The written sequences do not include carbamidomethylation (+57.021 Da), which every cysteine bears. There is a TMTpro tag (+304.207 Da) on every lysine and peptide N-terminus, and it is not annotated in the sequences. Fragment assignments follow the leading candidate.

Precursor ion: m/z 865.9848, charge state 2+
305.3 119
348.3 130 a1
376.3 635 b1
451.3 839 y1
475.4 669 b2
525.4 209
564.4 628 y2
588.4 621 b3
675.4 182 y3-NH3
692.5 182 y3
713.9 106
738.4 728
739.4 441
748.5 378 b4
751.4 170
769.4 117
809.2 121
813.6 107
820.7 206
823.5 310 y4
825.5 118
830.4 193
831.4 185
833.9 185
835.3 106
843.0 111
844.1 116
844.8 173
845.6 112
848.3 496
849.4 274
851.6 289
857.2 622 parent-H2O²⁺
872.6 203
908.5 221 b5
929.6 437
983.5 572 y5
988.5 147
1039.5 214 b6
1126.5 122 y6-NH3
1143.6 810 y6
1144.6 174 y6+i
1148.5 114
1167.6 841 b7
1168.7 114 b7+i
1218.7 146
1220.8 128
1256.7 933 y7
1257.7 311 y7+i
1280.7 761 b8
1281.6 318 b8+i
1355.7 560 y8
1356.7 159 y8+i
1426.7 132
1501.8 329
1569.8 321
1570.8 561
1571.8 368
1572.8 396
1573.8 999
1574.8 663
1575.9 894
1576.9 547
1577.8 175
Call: AVLCCMQLK
Confidence in the match: 0.99
Bonds covered: 8 of 8 | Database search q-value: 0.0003 | Observed mass: 1729.955 Da

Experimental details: The material is from Homo sapiens. Recorded for this sample: strain: HEK293; material: streptavidin pulldown of cell lysate; extract: biotinylated proteins (BASU proximity labelling, streptavidin enrichment); mixed conditions: ZIKV sfRNA-BoxB or control RNA motif, Zika virus or mock infection. Peptides were produced with trypsin as the protease. Instrument used: Q Exactive HF. Fragmentation used: CID. Fragment m/z values are accurate only to about 0.5.